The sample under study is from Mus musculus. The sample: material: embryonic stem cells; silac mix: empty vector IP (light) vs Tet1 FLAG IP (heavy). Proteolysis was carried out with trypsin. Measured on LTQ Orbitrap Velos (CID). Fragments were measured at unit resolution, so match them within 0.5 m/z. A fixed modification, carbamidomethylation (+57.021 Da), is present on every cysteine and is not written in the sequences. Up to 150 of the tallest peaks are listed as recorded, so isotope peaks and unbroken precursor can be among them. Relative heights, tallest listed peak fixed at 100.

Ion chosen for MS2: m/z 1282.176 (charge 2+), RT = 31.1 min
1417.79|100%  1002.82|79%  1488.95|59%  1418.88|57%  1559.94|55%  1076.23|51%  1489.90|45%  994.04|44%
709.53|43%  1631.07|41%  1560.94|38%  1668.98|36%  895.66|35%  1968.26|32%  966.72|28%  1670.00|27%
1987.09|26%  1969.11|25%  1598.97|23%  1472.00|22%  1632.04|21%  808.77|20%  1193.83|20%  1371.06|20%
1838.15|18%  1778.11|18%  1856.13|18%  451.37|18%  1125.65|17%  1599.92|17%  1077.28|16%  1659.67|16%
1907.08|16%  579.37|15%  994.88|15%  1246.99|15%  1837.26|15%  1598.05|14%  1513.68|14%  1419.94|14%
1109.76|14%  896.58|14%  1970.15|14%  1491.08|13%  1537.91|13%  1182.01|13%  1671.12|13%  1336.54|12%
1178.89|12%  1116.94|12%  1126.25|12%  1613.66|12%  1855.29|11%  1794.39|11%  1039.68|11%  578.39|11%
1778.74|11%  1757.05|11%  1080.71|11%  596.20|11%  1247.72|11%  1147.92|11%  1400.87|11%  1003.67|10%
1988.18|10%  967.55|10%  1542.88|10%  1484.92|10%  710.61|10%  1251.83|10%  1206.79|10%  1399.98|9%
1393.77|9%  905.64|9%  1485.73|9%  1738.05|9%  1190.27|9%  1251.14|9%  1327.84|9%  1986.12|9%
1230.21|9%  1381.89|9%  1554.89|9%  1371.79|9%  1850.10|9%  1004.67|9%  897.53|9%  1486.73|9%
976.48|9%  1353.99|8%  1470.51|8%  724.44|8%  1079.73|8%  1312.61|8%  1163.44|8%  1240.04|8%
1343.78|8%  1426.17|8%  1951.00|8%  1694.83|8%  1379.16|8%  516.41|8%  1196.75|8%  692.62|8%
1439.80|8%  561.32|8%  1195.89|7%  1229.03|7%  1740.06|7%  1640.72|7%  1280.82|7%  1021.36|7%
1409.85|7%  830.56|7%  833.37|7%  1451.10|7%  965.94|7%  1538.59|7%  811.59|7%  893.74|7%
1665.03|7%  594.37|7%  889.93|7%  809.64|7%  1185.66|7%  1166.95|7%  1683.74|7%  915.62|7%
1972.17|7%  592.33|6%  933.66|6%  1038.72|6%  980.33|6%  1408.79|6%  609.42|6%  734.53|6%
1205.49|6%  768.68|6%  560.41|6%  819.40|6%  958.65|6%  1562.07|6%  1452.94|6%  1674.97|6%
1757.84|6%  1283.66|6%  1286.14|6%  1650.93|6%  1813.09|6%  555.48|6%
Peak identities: 709.53 -> y6 | 895.66 -> y8 +SV | 966.72 -> y9 +A | 1079.73 -> y10 +L | 1193.83 -> y11 +N | 1417.79 -> y13 +HS | 1488.95 -> y14 +A | 1559.94 -> y15 +A | 1631.07 -> y16 +A | 1778.11 -> y17 +F | 1907.08 -> y18 +E | 1002.82 -> y19^2+ +P | 1076.23 -> y20^2+ +F | 1190.27 -> y22^2+ +EV | 1246.99 -> y23^2+ +L | 560.41 -> b5 | 933.66 -> b8 +PEF | 1004.67 -> b9 +A | 1484.92 -> b14 | 1598.05 -> b15 +L | 1668.98 -> b16 +A | 1968.26 -> b19 +SVL | 451.37 -> y4-17 | 578.39 -> y5-18 | 692.62 -> y6-17 | 1400.87 -> y13-17 | 768.68 -> b7-18 | 915.62 -> b8-18 | 1650.93 -> b16-18 | 1738.05 -> b17-18 | 1838.15 -> b18-17 | 905.64 -> a8 | 710.61 -> y6 isotope | 896.58 -> y8 isotope | 967.55 -> y9 isotope | 1418.88 -> y13 isotope | 1485.73 -> b14 isotope | 1489.90 -> y14 isotope | 1560.94 -> y15 isotope | 1632.04 -> y16 isotope | 1670.00 -> b16 isotope | 1969.11 -> b19 isotope
Leading candidate: ALEVFPEFAAAHSNLASVLQQQGK[+8.0142]
Conf.: confident
Modified residues: a heavy SILAC label on K24; Molecular formula: C109[13C]6H179N29[15N]2O35; Bonds covered: 16 of 23; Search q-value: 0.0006